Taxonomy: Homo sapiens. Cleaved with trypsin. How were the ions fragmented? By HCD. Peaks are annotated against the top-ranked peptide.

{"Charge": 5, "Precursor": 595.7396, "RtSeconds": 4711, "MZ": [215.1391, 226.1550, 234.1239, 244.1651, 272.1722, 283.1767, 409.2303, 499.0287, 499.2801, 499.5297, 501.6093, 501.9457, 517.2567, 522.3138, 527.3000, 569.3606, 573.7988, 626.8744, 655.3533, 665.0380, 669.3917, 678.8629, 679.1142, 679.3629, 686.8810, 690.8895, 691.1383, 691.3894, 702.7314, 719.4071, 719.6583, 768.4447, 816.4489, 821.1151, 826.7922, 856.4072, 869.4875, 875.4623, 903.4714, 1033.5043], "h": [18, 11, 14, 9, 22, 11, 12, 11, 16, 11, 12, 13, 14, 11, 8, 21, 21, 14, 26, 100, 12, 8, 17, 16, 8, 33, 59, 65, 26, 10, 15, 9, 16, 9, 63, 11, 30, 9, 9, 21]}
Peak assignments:
* 244.17 = y2 +PK
* 569.36 = y11^2
* 626.87 = y12^2 +D
* 499.28 = y14^3 +QD
* 665.04 = y18^3
* 702.73 = y19^3 +L
* 826.79 = y22^3 +PFQ
* 215.14 = b2 +TL
* 869.49 = b8
* 226.16 = y2-H2O
* 283.18 = y3-H2O
Rank 1: TLGPKPFQLPFRPQDDLLARALAQGPK
Reliability: good
Runners-up: -
Mods: none | Theoretical neutral mass: 2973.6552 Da | Error: +2.1 ppm | Explained intensity: 39% | Bond coverage: 8 of 26 | Taxon: Homo sapiens | Precursor neutral mass: 2973.662 Da